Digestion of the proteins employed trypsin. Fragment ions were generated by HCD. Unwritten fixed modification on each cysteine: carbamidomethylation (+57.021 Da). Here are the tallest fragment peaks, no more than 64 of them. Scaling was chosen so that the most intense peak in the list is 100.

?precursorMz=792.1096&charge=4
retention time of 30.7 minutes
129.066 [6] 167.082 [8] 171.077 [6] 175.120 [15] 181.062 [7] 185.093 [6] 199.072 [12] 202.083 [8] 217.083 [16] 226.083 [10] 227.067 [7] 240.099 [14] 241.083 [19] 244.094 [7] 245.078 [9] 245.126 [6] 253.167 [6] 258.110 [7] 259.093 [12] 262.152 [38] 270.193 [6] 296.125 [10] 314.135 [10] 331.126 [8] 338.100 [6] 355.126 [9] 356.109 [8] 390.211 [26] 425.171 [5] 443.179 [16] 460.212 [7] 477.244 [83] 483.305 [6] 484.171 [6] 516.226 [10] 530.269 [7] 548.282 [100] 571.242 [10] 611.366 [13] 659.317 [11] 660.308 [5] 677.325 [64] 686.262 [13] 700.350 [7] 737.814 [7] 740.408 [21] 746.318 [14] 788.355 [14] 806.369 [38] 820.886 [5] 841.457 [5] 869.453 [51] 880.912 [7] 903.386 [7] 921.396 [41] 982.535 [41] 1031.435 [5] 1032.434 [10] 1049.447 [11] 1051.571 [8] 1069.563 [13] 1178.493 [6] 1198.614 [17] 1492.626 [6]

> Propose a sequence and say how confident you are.
LRVNQEELSENSSSTPSEEQDEEASQSR
Certainty: confident

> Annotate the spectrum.
internal PS-H2O 167.082
y(1) 175.120
internal PS 185.093
internal SE-H2O 199.072
internal NS 202.083
internal SE 217.083
internal EN-H2O 226.083
internal DE-H2O 227.067
internal QE-H2O 240.099
internal EE-H2O 241.083
internal EN 244.094
internal DE 245.078
y(2)-NH3 245.126
b(2)-NH3 253.167
internal QE 258.110
internal EE 259.093
y(2) 262.152
b(2) 270.193
internal PSE-H2O 296.125
internal PSE 314.135
internal SEN 331.126
y(3) 390.211
internal PSEE 443.179
y(4)-NH3 460.212
y(4) 477.244
b(4) 483.305
y(9)-H2O++ 516.226
y(5)-H2O 530.269
y(5) 548.282
internal PSEEQ 571.242
b(5) 611.366
y(6)-H2O 659.317
y(6) 677.325
internal PSEEQD 686.262
b(12)++ 700.350
b(6) 740.408
y(13)++ 746.318
y(7)-H2O 788.355
y(7) 806.369
a(7) 841.457
b(7) 869.453
y(8)-H2O 903.386
y(8) 921.396
b(8) 982.535
y(9)-H2O 1031.435
y(9)-NH3 1032.434
y(9) 1049.447
b(9) 1069.563
y(10) 1178.493
b(10) 1198.614

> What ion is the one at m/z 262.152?
m/z 262.152, ion y(2), the last 2 residues (SR), charge 1+.

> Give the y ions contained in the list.
y1, y2, y3, y4, y5, y6, y7, y8, y9, y10 and y13.